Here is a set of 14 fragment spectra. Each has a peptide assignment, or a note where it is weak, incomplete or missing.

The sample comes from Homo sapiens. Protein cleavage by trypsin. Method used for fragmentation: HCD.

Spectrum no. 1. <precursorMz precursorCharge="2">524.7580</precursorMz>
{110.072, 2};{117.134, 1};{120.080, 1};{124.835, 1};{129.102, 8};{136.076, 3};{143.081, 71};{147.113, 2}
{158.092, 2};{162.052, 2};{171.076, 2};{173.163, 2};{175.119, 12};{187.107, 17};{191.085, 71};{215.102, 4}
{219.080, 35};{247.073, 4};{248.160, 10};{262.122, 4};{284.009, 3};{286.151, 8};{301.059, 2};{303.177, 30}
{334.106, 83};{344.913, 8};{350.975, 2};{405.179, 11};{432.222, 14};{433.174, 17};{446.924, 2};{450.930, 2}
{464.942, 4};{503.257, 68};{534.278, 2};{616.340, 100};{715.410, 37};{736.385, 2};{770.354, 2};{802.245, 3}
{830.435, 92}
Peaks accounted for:
175.119 y1
303.177 y2
432.222 y3
503.257 y4
616.340 y5
715.410 y6
830.435 y7
219.080 b2
334.106 b3
433.174 b4
158.092 y1-NH3
286.151 y2-NH3
191.085 a2
405.179 a4
187.107 internal DV-CO
215.102 internal DV
247.073 internal MD
Top candidate: SMDVIAEQR
Certainty: 99%
Precursor error: -0.4 ppm | Bonds covered: 7 of 8 | From protein: Transmembrane protein 185A (TMEM185A, Q8NFB2) | Neutral mass: 1047.501 Da

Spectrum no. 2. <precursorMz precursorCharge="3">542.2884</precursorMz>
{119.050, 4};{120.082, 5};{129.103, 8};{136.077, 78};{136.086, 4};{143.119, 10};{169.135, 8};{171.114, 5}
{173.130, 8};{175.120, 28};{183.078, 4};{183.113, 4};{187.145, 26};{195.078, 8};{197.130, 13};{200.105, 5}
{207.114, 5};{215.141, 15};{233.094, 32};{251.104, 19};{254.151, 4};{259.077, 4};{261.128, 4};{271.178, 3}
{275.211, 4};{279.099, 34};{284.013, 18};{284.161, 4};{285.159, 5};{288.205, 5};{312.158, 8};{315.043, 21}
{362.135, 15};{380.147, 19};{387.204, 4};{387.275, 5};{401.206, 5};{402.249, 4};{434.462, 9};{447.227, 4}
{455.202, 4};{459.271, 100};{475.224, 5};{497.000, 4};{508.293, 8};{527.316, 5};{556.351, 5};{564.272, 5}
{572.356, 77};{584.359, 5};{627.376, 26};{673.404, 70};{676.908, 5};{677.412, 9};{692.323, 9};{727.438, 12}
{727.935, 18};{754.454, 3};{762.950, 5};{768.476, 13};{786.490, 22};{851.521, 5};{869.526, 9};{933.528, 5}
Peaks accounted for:
175.120 y1
288.205 y2
402.249 y3
459.271 y4
572.356 y5
673.404 y6
786.490 y7
933.528 y8
279.099 b2
380.147 b3
564.272 b5
271.178 y2-NH3
768.476 y7-H2O
869.526 y8-CH4SO
362.135 b3-H2O
475.224 b4-H2O
251.104 a2
143.119 internal LG-CO
171.114 internal LG
187.145 internal TL-CO
197.130 internal TL-H2O
200.105 internal AQ
215.141 internal TL
261.128 internal M[Oxidation]L
285.159 internal LGN
401.206 internal DTLA
136.077 imm. Y
Top candidate: YDTLAQM[Oxidation]LTLGNIR
Certainty: 99%
Precursor error: +8.8 ppm | Bonds covered: 11 of 13 | From protein: tRNA (adenine(58)-N(1))-methyltransferase non-catalytic subunit TRM6 (TRMT6, Q9UJA5) | Neutral mass: 1623.843 Da

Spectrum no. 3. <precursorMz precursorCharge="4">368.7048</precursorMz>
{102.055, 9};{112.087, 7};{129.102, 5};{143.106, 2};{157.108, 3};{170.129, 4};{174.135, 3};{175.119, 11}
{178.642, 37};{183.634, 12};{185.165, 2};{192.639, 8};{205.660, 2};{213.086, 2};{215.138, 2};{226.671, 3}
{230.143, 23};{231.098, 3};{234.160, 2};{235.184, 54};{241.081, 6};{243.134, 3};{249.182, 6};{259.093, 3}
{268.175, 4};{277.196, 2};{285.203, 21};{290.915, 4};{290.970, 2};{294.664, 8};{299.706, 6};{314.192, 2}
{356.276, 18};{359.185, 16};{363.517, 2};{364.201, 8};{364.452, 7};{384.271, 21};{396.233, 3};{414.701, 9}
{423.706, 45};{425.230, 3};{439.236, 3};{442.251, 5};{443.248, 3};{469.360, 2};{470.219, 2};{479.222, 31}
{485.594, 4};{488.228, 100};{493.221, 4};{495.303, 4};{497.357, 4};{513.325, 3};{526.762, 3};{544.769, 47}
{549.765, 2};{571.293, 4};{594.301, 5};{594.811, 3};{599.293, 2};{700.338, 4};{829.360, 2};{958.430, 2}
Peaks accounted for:
175.119 y1
230.143 y3 2+
294.664 y4 2+
359.185 y5 2+
423.706 y6 2+
488.228 y7 2+
544.769 y8 2+
363.517 y8 3+
594.301 y9 2+
439.236 y10 3+
285.203 b2
143.106 b2 2+
384.271 b3
192.639 b3 2+
497.357 b4
249.182 b4 2+
571.293 b9 2+
157.108 y1-H2O
314.192 y2-NH3
442.251 y3-NH3
700.338 y5-NH3
414.701 y6-H2O 2+
958.430 y7-NH3
479.222 y7-H2O 2+
268.175 b2-NH3
183.634 b3-H2O 2+
356.276 a3
469.360 a4
364.201 precursor-H2O 4+
364.452 precursor-NH3 4+
215.138 internal LE-CO
231.098 internal EE-CO
241.081 internal EE-H2O
243.134 internal LE
259.093 internal EE
102.055 imm. E
112.087 imm. R-NH3
Top candidate: RKVLEEEEQRR
Certainty: 99%
Precursor error: -0.1 ppm | Bonds covered: 10 of 10 | From protein: Caldesmon (CALD1, Q05682) | Neutral mass: 1470.790 Da

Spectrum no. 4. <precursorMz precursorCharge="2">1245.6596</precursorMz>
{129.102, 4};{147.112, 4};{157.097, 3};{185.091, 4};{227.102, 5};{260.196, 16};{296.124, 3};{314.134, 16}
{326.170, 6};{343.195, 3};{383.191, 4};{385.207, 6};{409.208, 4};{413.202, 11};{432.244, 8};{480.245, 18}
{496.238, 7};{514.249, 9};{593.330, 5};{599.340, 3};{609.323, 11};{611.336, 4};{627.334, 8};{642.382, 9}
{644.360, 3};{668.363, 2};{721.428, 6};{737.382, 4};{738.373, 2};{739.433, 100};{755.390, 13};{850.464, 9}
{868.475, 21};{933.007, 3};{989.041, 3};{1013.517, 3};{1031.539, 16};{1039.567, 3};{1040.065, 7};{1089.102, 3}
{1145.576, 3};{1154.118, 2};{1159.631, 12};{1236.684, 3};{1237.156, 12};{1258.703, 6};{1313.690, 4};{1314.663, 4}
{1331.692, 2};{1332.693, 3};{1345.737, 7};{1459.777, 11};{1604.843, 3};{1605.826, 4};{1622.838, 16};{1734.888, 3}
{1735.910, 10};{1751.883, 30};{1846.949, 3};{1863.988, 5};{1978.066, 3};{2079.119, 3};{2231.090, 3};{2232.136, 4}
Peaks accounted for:
147.112 y1
260.196 y2
432.244 y4
642.382 y6
739.433 y7
1159.631 y10
1258.703 y11
1345.737 y12
1735.910 y15
1863.988 y16
989.041 y17 2+
1039.567 y18 2+
1089.102 y19 2+
185.091 b2
314.134 b3
413.202 b4
514.249 b5
627.334 b6
755.390 b7
868.475 b8
1031.539 b9
1145.576 b10
1331.692 b12
1459.777 b13
1622.838 b14
1751.883 b15
129.102 y1-H2O
721.428 y7-H2O
1846.949 y16-NH3
296.124 b3-H2O
496.238 b5-H2O
609.323 b6-H2O
737.382 b7-H2O
850.464 b8-H2O
1314.663 b12-NH3
1605.826 b14-NH3
157.097 a2
385.207 a4
599.340 a6
227.102 internal PE
326.170 internal PEV
343.195 internal TLQ
383.191 internal PLGD
480.245 internal PPLGD
593.330 internal PPLGDI
668.363 internal PEVTLQ
1040.065 y18 2+ M+1
1332.693 b12 M+1
Top candidate: SPEVTLQLYNSVKYEPPLGDIK
Certainty: 99%
Precursor error: -0.3 ppm | Bonds covered: 18 of 21 | From protein: Interleukin-12 receptor subunit beta-1 (IL12RB1, P42701) | Neutral mass: 2489.305 Da

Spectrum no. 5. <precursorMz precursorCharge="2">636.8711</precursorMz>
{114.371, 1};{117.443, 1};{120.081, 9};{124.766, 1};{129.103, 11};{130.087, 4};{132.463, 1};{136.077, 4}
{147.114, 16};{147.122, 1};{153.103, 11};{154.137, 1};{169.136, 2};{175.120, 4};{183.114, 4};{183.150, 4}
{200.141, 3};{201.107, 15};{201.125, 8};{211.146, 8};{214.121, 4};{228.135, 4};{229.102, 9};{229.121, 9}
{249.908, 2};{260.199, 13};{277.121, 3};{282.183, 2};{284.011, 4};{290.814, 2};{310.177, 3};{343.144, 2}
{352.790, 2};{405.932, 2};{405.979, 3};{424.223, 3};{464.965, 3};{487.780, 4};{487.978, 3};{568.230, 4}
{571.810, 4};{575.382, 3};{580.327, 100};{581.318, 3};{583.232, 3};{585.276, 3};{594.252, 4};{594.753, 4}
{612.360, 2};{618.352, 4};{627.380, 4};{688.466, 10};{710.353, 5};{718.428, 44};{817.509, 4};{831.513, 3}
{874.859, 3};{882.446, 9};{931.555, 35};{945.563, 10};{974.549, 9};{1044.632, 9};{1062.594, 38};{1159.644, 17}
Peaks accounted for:
147.114 y1
260.199 y2
575.382 y5
688.466 y6
817.509 y7
931.555 y8
1062.594 y9
1159.644 y10
580.327 y10 2+
211.146 b2
585.276 b5
129.103 y1-H2O
130.087 y1-NH3
571.810 y10-NH3 2+
882.446 b8-H2O
183.150 a2
201.107 internal PM-CO
229.102 internal PM
343.144 internal PMN
Top candidate: IPMNELTTILK
Certainty: 99%
Precursor error: +9.2 ppm | Bonds covered: 8 of 10 | From protein: Centromere protein N (CENPN, Q96H22) | Neutral mass: 1271.728 Da

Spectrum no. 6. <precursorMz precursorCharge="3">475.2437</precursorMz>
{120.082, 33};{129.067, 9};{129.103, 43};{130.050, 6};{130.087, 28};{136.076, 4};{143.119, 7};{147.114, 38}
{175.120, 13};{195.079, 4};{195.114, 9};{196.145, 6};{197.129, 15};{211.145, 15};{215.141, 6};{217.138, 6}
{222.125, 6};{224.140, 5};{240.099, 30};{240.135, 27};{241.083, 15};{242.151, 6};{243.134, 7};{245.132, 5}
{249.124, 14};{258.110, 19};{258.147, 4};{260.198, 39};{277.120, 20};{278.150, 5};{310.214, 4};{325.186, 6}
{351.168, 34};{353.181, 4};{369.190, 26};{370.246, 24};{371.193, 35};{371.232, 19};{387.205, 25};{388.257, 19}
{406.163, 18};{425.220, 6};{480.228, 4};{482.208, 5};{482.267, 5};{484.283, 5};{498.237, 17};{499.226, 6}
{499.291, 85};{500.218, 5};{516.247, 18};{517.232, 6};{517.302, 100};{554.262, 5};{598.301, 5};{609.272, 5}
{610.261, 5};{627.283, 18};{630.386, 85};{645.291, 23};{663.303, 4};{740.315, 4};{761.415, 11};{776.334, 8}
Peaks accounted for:
147.114 y1
260.198 y2
388.257 y3
517.302 y4
630.386 y5
258.147 b2
663.303 b5
129.103 y1-H2O
130.087 y1-NH3
370.246 y3-H2O
371.232 y3-NH3
499.291 y4-H2O
240.135 b2-H2O
387.205 b3-H2O
516.247 b4-H2O
517.232 b4-NH3
645.291 b5-H2O
776.334 b6-H2O
215.141 internal IQ[Deamidated]-CO
217.138 internal MI-CO
242.151 internal QI
243.134 internal IQ[Deamidated]
245.132 internal MI
249.124 internal FE-CO
258.110 internal Q[Deamidated]Q
277.120 internal FE
371.193 internal IQ[Deamidated]Q
406.163 internal FEE
120.082 imm. F
Top candidate: EKFEEMIQ[Deamidated]QIK
Certainty: 99%
Precursor error: +2.0 ppm | Bonds covered: 7 of 10 | From protein: T-complex protein 1 subunit epsilon (CCT5, P48643) | Neutral mass: 1422.709 Da

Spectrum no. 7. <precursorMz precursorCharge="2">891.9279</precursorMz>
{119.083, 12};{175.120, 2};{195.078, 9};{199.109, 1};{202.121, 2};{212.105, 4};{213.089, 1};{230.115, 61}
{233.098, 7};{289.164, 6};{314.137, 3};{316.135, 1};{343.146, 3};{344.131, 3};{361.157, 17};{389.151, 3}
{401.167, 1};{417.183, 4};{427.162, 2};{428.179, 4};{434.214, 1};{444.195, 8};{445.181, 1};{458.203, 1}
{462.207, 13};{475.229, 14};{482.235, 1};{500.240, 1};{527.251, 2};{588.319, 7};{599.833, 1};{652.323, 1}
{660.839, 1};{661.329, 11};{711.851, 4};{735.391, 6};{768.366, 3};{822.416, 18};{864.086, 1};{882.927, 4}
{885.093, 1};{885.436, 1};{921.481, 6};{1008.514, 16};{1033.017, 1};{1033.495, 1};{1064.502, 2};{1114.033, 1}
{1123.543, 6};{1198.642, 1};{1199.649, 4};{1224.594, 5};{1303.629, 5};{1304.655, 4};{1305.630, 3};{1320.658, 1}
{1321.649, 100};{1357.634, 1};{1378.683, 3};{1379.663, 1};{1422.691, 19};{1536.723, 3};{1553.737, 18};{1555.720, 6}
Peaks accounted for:
175.120 y1
289.164 y2
475.229 y4
588.319 y5
735.391 y6
822.416 y7
921.481 y8
1008.514 y9
1123.543 y10
1224.594 y11
1321.649 y12
661.329 y12 2+
1422.691 y13
711.851 y13 2+
1553.737 y14
230.115 b2
361.157 b3
462.207 b4
458.203 y4-NH3
1303.629 y12-H2O
652.323 y12-H2O 2+
1536.723 y14-NH3
768.366 y14-H2O 2+
212.105 b2-H2O
213.089 b2-NH3
343.146 b3-H2O
344.131 b3-NH3
444.195 b4-H2O
445.181 b4-NH3
202.121 a2
882.927 precursor-H2O 2+
199.109 internal TP
233.098 internal MT
314.137 internal PTN[Deamidated]
401.167 internal PTN[Deamidated]S
500.240 internal PTN[Deamidated]SV
Top candidate: TQMTPTN[Deamidated]SVSFLGENR
Certainty: 99%
Precursor error: +8.9 ppm | Bonds covered: 13 of 15 | From protein: Aprataxin and PNK-like factor (APLF, Q8IW19) | Neutral mass: 1781.841 Da

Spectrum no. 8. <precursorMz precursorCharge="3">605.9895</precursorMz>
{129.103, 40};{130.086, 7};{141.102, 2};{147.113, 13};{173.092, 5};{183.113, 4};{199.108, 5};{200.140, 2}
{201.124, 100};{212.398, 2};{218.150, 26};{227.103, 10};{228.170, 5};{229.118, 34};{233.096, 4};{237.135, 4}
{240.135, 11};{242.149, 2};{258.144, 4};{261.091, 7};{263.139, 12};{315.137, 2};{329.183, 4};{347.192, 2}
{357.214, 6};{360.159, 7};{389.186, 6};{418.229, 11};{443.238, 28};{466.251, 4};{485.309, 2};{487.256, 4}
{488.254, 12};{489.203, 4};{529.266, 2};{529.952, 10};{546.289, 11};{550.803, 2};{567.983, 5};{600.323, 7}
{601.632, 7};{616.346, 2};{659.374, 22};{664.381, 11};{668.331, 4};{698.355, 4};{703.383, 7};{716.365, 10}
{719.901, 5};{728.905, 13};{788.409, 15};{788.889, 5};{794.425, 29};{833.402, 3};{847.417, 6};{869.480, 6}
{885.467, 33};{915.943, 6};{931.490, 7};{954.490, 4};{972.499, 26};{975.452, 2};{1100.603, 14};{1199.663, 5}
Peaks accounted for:
147.113 y1
218.150 y2
347.192 y3
418.229 y4
546.289 y5
659.374 y6
788.409 y7
885.467 y8
443.238 y8 2+
972.499 y9
1100.603 y10
550.803 y10 2+
1199.663 y11
664.381 y12 2+
728.905 y13 2+
794.425 y14 2+
529.952 y14 3+
229.118 b2
360.159 b3
489.203 b4
716.365 b6
931.490 b8
466.251 b8 2+
129.103 y1-H2O
130.086 y1-NH3
200.140 y2-H2O
329.183 y3-H2O
529.266 y5-NH3
954.490 y9-H2O
719.901 y13-H2O 2+
698.355 b6-H2O
201.124 a2
199.108 internal PE-CO
227.103 internal PE
228.170 internal KV
233.096 internal ME-CO
240.135 internal EK-H2O
242.149 internal LQ
258.144 internal EK
261.091 internal ME
357.214 internal EKV
389.186 internal MEK
485.309 internal EKVK
488.254 internal MEKV
Top candidate: DLMEKVKSPELQAEAK
Certainty: 99%
Precursor error: +1.0 ppm | Bonds covered: 14 of 15 | From protein: Apolipoprotein A-II (APOA2, P02652) | Neutral mass: 1814.947 Da

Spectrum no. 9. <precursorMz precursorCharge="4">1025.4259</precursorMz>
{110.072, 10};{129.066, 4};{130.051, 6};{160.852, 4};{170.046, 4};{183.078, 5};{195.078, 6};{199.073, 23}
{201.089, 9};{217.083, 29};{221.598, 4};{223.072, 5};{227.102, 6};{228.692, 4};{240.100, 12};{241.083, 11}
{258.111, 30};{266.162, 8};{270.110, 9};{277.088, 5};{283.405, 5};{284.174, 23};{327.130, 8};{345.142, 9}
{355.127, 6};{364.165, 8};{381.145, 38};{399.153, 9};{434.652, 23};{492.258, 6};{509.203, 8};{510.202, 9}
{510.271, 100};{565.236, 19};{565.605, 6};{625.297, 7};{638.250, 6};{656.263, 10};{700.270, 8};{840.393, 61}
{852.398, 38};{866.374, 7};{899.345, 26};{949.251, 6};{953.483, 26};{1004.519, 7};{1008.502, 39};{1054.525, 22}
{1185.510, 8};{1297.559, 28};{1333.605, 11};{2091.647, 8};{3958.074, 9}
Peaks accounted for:
284.174 y2
510.271 y4
625.297 y5
840.393 y7
953.483 y8
1054.525 y9
1185.510 y31 3+
201.089 b2
266.162 y2-H2O
492.258 y4-H2O
183.078 b2-H2O
270.110 b3-H2O
399.153 b4-H2O
656.263 b6-H2O
899.345 b8-H2O
199.073 internal SE-H2O
217.083 internal SE
240.100 internal EQ-H2O
258.111 internal EQ
327.130 internal SEQ-H2O
345.142 internal SEQ
364.165 internal HPE
110.072 imm. H
Top candidate: Q[Deamidated]ASEQENEDSMAEAPESNHPEDQETMETISQDPEHK
Certainty: 30%
Competing matches: QASEQENEDSMAEAPESN[Deamidated]HPEDQETMETISQDPEHK 15%; QASEQENEDSMAEAPESNHPEDQ[Deamidated]ETMETISQDPEHK 5%; QASEQEN[Deamidated]EDSMAEAPESNHPEDQETMETISQDPEHK 5%; anything else 45%
Neutral mass: 4097.674 Da

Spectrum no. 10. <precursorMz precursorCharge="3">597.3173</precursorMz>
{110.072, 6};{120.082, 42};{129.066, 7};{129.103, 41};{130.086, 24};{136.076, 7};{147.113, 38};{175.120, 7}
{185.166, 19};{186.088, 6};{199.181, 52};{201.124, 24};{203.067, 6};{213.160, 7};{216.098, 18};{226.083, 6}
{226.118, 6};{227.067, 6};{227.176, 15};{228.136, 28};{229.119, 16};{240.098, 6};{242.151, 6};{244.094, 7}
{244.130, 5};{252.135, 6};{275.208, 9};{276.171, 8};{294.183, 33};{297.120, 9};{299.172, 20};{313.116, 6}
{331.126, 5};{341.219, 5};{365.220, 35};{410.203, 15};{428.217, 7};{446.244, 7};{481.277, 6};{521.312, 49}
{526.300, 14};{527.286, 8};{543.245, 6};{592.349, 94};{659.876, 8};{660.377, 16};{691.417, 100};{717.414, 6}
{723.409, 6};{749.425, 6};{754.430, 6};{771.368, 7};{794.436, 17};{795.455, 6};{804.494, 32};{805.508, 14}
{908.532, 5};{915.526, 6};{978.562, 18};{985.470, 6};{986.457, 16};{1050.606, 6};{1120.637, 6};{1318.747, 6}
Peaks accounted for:
147.113 y1
294.183 y2
365.220 y3
521.312 y5
592.349 y6
691.417 y7
804.494 y8
229.119 b2
527.286 b6
986.457 b10
129.103 y1-H2O
130.086 y1-NH3
276.171 y2-H2O
915.526 y9-NH3
201.124 a2
129.066 internal GA
185.166 internal LV-CO
186.088 internal GGA
203.067 internal DS
213.160 internal LV
216.098 internal SQ
228.136 internal VAG
242.151 internal QL
244.094 internal Q[Deamidated]GG
299.172 internal GGAL
313.116 internal DSQ-H2O
331.126 internal DSQ
341.219 internal QLV
120.082 imm. F
Top candidate: VQ[Deamidated]GGALEDSQLVAGVAFK
Certainty: 70%
Competing matches: VQGGALEDSQ[Deamidated]LVAGVAFK 30%
From protein: T-complex protein 1 subunit eta (CCT7, Q99832) | Neutral mass: 1788.930 Da

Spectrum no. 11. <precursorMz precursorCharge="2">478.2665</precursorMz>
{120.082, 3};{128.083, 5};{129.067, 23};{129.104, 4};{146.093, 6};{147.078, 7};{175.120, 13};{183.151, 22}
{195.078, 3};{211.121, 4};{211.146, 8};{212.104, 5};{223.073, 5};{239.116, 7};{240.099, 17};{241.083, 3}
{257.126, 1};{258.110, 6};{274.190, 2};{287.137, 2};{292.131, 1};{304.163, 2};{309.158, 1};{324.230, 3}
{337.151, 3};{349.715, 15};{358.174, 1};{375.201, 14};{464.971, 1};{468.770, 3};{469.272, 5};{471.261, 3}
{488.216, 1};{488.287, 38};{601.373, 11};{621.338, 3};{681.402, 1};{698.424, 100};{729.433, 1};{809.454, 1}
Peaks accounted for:
175.120 y1
304.163 y2
375.201 y3
488.287 y4
601.373 y5
698.424 y6
349.715 y6 2+
258.110 b2
287.137 y2-NH3
358.174 y3-NH3
471.261 y4-NH3
681.402 y6-NH3
809.454 y7-H2O
240.099 b2-H2O
241.083 b2-NH3
337.151 b3-H2O
183.151 internal PI-CO
211.146 internal PI
324.230 internal PIL
Top candidate: QQ[Deamidated]PILAER
Certainty: 50%
Competing matches: Q[Deamidated]QPILAER 45%
From protein: Aprataxin and PNK-like factor (APLF, Q8IW19) | Neutral mass: 954.518 Da

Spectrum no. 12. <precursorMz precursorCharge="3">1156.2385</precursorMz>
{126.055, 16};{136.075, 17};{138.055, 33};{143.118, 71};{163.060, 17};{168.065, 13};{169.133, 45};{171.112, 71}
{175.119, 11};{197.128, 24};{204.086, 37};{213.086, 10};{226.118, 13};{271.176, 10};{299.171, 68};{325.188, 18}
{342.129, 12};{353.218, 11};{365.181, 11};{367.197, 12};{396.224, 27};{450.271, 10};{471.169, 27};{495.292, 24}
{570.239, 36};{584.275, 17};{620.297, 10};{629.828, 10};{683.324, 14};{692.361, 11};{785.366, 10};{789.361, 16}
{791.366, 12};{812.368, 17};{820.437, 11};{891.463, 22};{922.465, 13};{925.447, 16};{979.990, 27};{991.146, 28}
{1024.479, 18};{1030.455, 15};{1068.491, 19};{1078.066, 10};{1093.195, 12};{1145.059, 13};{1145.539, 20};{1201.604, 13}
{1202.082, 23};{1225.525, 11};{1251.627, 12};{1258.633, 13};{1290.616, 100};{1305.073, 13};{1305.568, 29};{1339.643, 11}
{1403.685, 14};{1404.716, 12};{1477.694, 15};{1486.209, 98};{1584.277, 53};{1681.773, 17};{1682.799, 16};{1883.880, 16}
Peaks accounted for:
367.197 y3
789.361 y7
1290.616 y11
1403.685 y12
1145.059 y20 2+
1201.604 y21 2+
1486.209 y26 2+
1584.277 y28 2+
171.112 b2
299.171 b3
396.224 b4
495.292 b5
1477.694 y26-NH3 2+
143.118 a2
271.176 a3
169.133 internal PV-CO
197.128 internal PV
213.086 internal PD
226.118 internal QP
325.188 internal QPV
342.129 internal PDE
471.169 internal PDEE
570.239 internal PDEEV
683.324 internal PDEEVI
136.075 imm. Y
Top candidate: GLQPVPDEEVIELYGGTQHIPLYQMSGFYGK with an M+1 precursor
Certainty: 90%
Bonds covered: 10 of 30 | From protein: 5'-nucleotidase domain-containing protein 2 (NT5DC2, Q9H857) | Neutral mass: 3465.694 Da (M+1 peak)

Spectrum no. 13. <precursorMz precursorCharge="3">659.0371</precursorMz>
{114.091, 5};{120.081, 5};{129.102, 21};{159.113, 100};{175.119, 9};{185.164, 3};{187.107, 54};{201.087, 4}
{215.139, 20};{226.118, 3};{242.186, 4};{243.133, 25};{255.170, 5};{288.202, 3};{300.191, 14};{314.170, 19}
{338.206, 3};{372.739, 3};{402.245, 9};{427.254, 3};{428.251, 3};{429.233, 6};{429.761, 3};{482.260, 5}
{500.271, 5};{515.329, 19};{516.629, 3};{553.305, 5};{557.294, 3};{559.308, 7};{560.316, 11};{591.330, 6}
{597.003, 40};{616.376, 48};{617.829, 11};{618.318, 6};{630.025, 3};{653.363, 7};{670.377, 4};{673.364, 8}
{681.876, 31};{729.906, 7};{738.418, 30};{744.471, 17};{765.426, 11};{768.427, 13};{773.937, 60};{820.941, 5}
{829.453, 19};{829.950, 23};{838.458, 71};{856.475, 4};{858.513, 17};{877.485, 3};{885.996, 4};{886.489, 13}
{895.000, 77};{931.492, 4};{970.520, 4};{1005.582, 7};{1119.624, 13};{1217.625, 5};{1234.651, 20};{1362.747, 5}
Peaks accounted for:
175.119 y1
288.202 y2
402.245 y3
515.329 y4
616.376 y5
744.471 y6
372.739 y6 2+
858.513 y7
429.761 y7 2+
1005.582 y8
1119.624 y9
560.316 y9 2+
1234.651 y10
617.829 y10 2+
1362.747 y11
681.876 y11 2+
738.418 y12 2+
773.937 y13 2+
838.458 y14 2+
559.308 y14 3+
895.000 y15 2+
597.003 y15 3+
630.025 y16 3+
187.107 b2
300.191 b3
429.233 b4
500.271 b5
856.475 b8
970.520 b9
1217.625 y10-NH3
673.364 y11-NH3 2+
729.906 y12-NH3 2+
765.426 y13-NH3 2+
829.453 y14-H2O 2+
829.950 y14-NH3 2+
885.996 y15-H2O 2+
886.489 y15-NH3 2+
482.260 b5-H2O
159.113 a2
653.363 precursor-NH3 3+
201.087 internal EA
215.139 internal TL
242.186 internal LK
243.133 internal IE
314.170 internal IEA
427.254 internal IEAL
428.251 internal ALKD
120.081 imm. F
Top candidate: SVIEALKDNFNKTLNIR
Certainty: 99%
Precursor error: -0.2 ppm | Bonds covered: 16 of 16 | From protein: Ribosome-recycling factor, mitochondrial (MRRF, Q96E11) | Neutral mass: 1974.089 Da

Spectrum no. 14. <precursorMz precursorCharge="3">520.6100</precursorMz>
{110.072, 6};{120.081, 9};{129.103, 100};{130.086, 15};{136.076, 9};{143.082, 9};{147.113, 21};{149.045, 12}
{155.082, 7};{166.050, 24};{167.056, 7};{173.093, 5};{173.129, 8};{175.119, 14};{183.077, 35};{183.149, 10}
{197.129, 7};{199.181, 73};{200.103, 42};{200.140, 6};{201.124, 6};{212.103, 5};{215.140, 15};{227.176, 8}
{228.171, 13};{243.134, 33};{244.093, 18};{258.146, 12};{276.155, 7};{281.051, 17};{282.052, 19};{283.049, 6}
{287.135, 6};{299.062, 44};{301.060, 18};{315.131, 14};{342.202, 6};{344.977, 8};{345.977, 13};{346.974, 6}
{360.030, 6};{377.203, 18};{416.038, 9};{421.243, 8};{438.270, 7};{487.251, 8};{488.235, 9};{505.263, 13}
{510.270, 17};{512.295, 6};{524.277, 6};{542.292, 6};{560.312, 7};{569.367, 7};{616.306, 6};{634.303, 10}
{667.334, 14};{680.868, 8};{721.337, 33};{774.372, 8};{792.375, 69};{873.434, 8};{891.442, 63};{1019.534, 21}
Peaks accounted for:
147.113 y1
276.155 y2
377.203 y3
505.263 y4
634.303 y5
721.337 y6
792.375 y7
891.442 y8
1019.534 y9
510.270 y9 2+
680.868 y12 2+
200.103 b2
129.103 y1-H2O
130.086 y1-NH3
258.146 y2-H2O
487.251 y4-H2O
488.235 y4-NH3
774.372 y7-H2O
873.434 y8-H2O
183.077 b2-NH3
524.277 b5-NH3
215.140 internal LE-CO
228.171 internal VK
243.134 internal LE
342.202 internal LEV
Top candidate: AQLEVKVASEQTEK
Certainty: 90%
Precursor error: -7.7 ppm | Bonds covered: 10 of 13 | From protein: Pleckstrin homology domain-containing family O member 2 (PLEKHO2, Q8TD55) | Neutral mass: 1558.808 Da